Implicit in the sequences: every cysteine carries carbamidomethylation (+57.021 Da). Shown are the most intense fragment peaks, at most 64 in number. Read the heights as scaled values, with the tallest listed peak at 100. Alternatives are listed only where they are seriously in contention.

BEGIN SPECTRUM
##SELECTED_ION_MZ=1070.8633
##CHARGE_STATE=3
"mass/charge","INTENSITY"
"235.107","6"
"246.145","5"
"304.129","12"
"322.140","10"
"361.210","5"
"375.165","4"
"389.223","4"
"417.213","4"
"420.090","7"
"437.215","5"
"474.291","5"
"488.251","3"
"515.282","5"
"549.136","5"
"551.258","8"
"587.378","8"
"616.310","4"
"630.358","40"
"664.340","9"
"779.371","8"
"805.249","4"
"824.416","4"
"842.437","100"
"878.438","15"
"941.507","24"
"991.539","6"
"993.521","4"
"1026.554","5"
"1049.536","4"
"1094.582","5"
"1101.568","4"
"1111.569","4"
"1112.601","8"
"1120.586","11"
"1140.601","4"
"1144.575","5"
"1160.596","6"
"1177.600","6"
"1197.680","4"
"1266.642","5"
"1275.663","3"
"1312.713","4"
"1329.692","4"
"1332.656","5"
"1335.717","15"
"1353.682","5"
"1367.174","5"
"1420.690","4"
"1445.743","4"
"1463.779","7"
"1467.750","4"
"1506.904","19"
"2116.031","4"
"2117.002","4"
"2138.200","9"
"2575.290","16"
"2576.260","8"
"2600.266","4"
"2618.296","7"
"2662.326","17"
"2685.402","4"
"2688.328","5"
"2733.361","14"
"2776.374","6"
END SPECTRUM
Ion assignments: 630.36 = y6 | 842.44 = y8 | 941.51 = y9 | 1112.60 = y10 | 1312.71 = y12 | 993.52 = y17 2+ | 2618.30 = y22 | 2776.37 = y24 | 235.11 = b2 | 322.14 = b3 | 824.42 = y8-H2O | 1094.58 = y10-H2O | 1049.54 = y18-NH3 2+ | 2600.27 = y22-H2O | 2688.33 = y23-NH3 | 304.13 = b3-H2O | 417.21 = b4-H2O | 488.25 = b5-H2O | 375.17 = internal PNY
Call: AYSIASPNYEEHLEFFSIK[Carbamyl]VPDGPLTSR
Est. probability: 40%
Neutral mass: 3209.568 Da

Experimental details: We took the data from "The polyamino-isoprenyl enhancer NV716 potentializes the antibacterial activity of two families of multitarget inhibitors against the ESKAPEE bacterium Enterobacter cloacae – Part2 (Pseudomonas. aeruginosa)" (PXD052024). Sample organism: Pseudomonas aeruginosa BWHPSA046. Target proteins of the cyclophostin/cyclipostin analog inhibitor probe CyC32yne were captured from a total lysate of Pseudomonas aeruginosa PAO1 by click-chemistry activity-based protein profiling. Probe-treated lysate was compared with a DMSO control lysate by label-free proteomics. The sample: strain: PAO1; material: total cell lysate; extract: streptavidin enrichment of desthiobiotin-clicked proteins. Digestion enzyme: trypsin. Instrument | Q Exactive Plus. Fragments with a clear isotope pattern were recalculated as singly charged ions.